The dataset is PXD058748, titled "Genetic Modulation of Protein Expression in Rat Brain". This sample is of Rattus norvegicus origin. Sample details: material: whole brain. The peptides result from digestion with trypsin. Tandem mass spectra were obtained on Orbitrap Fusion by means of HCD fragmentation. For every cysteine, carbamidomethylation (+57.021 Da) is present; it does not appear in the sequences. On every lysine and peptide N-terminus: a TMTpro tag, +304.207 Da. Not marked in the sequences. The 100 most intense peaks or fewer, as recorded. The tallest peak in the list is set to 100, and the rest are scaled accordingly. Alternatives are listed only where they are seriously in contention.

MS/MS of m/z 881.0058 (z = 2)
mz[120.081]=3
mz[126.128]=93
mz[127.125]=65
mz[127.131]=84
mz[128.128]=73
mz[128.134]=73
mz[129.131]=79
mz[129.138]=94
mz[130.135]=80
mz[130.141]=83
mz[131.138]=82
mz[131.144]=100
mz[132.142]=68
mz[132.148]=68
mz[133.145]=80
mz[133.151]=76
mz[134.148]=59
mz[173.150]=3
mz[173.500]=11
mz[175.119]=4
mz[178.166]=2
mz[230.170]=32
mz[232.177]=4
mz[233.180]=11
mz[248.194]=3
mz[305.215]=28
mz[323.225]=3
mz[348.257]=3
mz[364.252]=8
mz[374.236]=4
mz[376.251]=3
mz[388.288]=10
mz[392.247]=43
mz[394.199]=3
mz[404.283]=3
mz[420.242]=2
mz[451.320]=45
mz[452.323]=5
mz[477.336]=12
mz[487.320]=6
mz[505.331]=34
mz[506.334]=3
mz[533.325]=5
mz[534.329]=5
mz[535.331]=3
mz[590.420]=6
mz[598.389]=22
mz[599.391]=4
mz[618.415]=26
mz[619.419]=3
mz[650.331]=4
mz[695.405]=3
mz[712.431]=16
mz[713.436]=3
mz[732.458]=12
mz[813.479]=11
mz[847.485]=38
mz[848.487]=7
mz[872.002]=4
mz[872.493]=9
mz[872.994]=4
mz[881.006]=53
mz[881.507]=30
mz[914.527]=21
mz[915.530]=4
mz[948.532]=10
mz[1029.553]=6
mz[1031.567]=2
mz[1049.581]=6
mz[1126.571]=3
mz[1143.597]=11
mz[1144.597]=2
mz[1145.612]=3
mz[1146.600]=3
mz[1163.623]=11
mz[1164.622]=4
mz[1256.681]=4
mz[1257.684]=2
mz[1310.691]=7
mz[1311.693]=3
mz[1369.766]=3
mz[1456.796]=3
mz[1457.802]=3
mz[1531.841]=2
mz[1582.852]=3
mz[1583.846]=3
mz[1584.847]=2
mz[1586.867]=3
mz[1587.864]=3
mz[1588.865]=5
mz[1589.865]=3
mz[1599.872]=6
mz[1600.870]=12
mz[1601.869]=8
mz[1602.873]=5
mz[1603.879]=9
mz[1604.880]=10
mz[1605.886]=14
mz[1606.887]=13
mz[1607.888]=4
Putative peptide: SLLNDTTNFK (confident, 99%)
Modified residues: only the fixed ones
Molecular formula: C66[13C]14H131N15[15N]4O24
Calculated monoisotopic mass: 1759.9965 Da
Precursor error: +0.3 ppm
Intensity explained: 89%
Protein: DCN1-like protein (Dcun1d4, A0A8I6A381)
Measured neutral mass: 1759.997 Da
Order not fixed by the main ion series: none
Marked peaks: 120.081 (imm F), 126.128 (reporter), 127.125 (reporter), 127.131 (reporter), 128.128 (reporter), 128.134 (reporter), 129.131 (reporter), 129.138 (reporter), 130.135 (reporter), 130.141 (reporter), 131.138 (reporter), 131.144 (reporter), 132.142 (reporter), 132.148 (reporter), 133.145 (reporter), 133.151 (reporter), 134.148 (reporter), 305.215 (tag ion), 364.252 (a1+), 392.247 (b1+), 451.320 (y1+), 452.323 (y1+ isotope), 477.336 (a2+), 487.320 (b2-H2O+), 505.331 (b2+), 506.334 (b2+ isotope), 590.420 (a3+), 598.389 (y2+), 599.391 (y2+ isotope), 618.415 (b3+), 619.419 (b3+ isotope), 695.405 (y3-NH3+), 712.431 (y3+), 713.436 (y3+ isotope), 732.458 (b4+), 813.479 (y4+), 847.485 (b5+), 848.487 (b5+ isotope), 872.002 (parent-H2O++), 872.493 (parent-NH3++), 872.994 (parent-NH3++ isotope), 881.006 (parent++), 881.507 (parent++ isotope), 914.527 (y5+), 915.530 (y5+ isotope), 948.532 (b6+), 1029.553 (y6+), 1031.567 (b7-H2O+), 1049.581 (b7+), 1126.571 (y7-NH3+), 1143.597 (y7+), 1144.597 (y7+ isotope), 1145.612 (b8-H2O+), 1146.600 (b8-NH3+), 1163.623 (b8+), 1164.622 (b8+ isotope), 1256.681 (y8+), 1257.684 (y8+ isotope), 1310.691 (b9+), 1311.693 (b9+ isotope), 1369.766 (y9+)